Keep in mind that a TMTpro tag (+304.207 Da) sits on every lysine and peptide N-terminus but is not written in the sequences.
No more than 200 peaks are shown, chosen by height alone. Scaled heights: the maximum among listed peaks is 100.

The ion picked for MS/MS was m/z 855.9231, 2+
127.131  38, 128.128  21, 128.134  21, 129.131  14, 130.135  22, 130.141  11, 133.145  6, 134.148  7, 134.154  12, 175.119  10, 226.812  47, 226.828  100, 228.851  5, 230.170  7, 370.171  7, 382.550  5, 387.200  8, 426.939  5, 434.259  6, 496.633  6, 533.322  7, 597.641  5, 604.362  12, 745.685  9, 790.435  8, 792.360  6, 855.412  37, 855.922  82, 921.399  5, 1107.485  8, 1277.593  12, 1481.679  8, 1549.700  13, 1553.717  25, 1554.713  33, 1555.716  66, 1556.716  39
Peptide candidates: {"EVAWEQNYPDR": "high"}
Molecular formula: C70[13C]7H112N18[15N]2O24; Mass error: -1.0 ppm; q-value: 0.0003; Neutral mass: 1709.832 Da
Peak assignments: 127.131 = reporter ion; 128.128 = reporter ion; 128.134 = reporter ion; 129.131 = reporter ion; 130.135 = reporter ion; 130.141 = reporter ion; 133.145 = reporter ion; 134.148 = reporter ion; 134.154 = reporter ion; 175.119 = y(1); 370.171 = y(3)-NH3; 387.200 = y(3); 434.259 = b(1); 533.322 = b(2); 604.362 = b(3); 790.435 = b(4); 792.360 = y(6); 855.922 = precursor++; 921.399 = y(7); 1107.485 = y(8); 1277.593 = y(10)

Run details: The sample was digested using trypsin. Instrument | Orbitrap Fusion Lumos.